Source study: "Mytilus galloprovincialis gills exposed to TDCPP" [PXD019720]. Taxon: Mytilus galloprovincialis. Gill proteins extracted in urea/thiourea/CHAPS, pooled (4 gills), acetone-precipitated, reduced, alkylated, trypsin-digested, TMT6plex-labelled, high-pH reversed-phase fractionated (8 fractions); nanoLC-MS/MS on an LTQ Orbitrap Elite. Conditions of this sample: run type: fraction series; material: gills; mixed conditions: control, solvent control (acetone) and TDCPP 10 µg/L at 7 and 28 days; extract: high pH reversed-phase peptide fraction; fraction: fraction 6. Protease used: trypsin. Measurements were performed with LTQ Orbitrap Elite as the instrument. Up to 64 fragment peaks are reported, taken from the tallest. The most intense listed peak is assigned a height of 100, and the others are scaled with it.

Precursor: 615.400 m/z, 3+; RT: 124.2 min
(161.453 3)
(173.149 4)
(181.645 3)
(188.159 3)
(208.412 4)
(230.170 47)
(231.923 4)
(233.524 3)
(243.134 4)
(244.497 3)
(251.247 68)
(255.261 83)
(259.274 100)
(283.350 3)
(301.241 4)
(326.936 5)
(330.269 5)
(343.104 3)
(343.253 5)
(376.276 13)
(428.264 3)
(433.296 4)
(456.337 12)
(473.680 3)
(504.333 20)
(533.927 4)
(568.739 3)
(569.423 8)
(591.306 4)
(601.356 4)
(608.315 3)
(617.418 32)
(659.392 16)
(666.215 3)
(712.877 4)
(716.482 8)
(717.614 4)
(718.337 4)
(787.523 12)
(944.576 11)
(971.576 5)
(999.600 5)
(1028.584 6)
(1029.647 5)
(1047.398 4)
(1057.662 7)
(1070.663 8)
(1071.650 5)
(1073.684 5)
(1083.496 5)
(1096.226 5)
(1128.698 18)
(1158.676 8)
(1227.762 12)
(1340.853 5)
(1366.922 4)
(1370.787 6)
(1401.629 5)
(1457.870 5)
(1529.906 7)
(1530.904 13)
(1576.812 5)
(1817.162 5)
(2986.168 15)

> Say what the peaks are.
  376.276 y1
  504.333 y2
  617.418 y3
  716.482 y4
  787.523 y5
  1029.647 y7
  1158.676 y8
  944.576 b4
  1057.662 b5
  1128.698 b6
  1227.762 b7
  1340.853 b8
  301.241 a1
  230.170 cleaved tag

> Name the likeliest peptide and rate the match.
(tmt)-VK(tmt)EELAVLQK(tmt) - 0.99

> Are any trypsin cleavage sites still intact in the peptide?
1; cleavage was missed after K2.

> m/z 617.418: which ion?
That peak, m/z 617.418, is y3: the last 3 residues (LQK), charge 1+.

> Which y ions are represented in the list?
y1, y2, y3, y4, y5, y7 and y8.